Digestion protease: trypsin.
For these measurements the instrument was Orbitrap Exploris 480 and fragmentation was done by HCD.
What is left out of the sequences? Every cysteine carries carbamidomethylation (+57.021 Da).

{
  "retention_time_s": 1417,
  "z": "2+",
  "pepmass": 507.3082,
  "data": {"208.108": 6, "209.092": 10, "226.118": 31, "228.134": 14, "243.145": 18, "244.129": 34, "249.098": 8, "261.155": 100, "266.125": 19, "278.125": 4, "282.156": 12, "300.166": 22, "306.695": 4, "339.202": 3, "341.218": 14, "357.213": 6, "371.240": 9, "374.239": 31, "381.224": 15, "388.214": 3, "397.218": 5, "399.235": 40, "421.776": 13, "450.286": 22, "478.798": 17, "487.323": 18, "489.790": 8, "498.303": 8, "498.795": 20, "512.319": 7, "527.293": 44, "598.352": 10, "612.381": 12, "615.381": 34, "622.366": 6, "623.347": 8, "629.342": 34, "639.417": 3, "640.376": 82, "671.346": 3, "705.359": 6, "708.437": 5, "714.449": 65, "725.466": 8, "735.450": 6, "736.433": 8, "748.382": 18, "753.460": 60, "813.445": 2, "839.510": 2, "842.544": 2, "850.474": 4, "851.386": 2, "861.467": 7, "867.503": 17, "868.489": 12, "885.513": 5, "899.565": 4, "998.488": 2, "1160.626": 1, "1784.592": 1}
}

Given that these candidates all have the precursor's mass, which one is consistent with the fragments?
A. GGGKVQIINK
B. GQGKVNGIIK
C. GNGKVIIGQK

A (GGGKVQIINK). Count the b and y ions that match: 16 for A, 2 for B and 4 for C.

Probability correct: 0.99
Annotated peaks:
mz,ion
261.155,y2
640.376,b7
714.449,y6
753.460,b8
527.293,b6
399.235,b5
244.129,y2-NH3
615.381,y5
374.239,y3
300.166,b4
450.286,y8 2+
498.795,precursor-NH3 2+
243.145,y2-H2O
487.323,y4
478.798,y9 2+
867.503,b9
381.224,b5-H2O
228.134,VQ internal
341.218,VQI internal
421.776,y7 2+
612.381,a7
282.156,b4-H2O
598.352,y5-NH3
371.240,a5
725.466,a8
498.303,precursor-H2O 2+
736.433,b8-NH3
623.347,b7-NH3
357.213,y3-NH3
735.450,b8-H2O
622.366,b7-H2O
899.565,y8
850.474,b9-NH3
842.544,y7
839.510,a9